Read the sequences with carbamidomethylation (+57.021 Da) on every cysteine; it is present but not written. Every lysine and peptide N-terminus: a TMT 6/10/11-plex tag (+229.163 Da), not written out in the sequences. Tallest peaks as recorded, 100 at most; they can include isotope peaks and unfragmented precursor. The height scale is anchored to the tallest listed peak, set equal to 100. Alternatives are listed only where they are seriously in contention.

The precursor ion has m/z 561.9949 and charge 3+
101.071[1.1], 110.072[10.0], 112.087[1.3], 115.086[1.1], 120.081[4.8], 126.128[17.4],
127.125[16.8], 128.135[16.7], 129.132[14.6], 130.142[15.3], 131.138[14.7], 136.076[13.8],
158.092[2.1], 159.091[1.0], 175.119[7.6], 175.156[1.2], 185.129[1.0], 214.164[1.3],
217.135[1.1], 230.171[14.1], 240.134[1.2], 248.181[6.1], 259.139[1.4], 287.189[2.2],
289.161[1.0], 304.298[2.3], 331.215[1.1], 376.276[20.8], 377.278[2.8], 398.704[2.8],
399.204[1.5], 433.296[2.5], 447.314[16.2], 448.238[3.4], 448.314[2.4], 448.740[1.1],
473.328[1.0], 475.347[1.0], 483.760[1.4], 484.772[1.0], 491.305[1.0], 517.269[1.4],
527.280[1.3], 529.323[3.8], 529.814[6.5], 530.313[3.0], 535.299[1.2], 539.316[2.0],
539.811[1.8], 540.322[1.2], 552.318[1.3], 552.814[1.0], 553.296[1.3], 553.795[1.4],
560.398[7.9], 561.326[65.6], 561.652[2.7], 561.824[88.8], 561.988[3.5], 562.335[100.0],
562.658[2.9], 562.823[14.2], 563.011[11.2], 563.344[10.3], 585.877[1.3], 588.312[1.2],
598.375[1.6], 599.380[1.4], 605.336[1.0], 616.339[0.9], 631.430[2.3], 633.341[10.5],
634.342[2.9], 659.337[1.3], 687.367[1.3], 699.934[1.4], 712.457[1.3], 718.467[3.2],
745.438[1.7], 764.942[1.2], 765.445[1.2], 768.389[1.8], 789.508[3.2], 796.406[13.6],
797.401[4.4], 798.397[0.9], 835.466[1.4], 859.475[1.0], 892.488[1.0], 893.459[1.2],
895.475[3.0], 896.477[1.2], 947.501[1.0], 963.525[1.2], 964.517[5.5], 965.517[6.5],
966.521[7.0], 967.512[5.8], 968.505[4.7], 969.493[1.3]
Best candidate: TSSQYVASAIAK
Chance of being right: 0.99
Chemical formula: C69[13C]8H128N16[15N]2O23; Theoretical neutral mass: 1682.9609 Da; Precursor error: +1.2 ppm; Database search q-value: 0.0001; Protein: Protein cordon-bleu (Cobl, D3ZUI5); Protein positions: 737-748; Observed mass: 1682.963 Da; Order taken from the database: S2-Q4, A9-I10
Fragment ions: 376.276: y1; 126.128: reporter; 127.125: reporter; 128.135: reporter; 447.314: y2; 130.142: reporter; 131.138: reporter; 129.132: reporter; 230.171: intact tag; 136.076: imm(Y); 796.406: b5; 633.341: b4; 718.467: y5; 789.508: y6; 895.475: b6; 634.342: b4 isotope; 377.278: y1 isotope; 448.314: y2 isotope; 631.430: y4; 896.477: b6 isotope; 101.071: imm(Q); 331.215: b1

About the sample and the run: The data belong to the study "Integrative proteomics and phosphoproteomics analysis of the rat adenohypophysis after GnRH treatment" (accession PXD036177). Origin (species): Rattus norvegicus. Conditions of this sample: material: adenohypophysis; multiplexed conditions: negative control and GnRH (gonadorelin) treated. Enzymatic digestion was performed using trypsin. These are HCD spectra acquired on Q Exactive HF.